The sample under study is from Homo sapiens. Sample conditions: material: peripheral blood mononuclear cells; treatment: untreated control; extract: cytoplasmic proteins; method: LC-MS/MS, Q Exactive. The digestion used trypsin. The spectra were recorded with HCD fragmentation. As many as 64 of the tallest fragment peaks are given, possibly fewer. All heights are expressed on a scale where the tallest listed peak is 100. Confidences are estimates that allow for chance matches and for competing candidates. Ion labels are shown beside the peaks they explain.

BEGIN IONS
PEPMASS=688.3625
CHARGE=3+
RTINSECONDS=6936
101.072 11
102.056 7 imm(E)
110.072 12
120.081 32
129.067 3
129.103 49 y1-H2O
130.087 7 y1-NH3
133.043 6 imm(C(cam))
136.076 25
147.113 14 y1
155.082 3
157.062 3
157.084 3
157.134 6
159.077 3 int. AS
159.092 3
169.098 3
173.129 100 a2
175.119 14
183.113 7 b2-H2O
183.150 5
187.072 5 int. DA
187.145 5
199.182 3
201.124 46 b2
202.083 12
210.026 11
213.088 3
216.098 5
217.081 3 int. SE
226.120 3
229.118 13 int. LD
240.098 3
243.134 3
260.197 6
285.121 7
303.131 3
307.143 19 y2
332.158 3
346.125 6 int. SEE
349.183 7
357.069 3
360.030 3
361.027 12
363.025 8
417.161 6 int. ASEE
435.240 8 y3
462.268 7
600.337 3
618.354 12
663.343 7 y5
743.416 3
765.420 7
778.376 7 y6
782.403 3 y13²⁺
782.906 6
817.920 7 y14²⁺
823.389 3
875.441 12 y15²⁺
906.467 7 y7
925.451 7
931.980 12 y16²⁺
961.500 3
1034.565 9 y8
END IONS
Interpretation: SLLDASEEAIKKDLDKC[Carbamidomethyl]K (prob. 0.99)
Modifications: carbamidomethylation on C17
Formula: C87H151N23O32S
Calculated mass: 2062.0616 Da
Error: +2.0 ppm
Intensity explained: 57%
Protein: Vinculin (VCL, P18206)
Position in protein: 721-738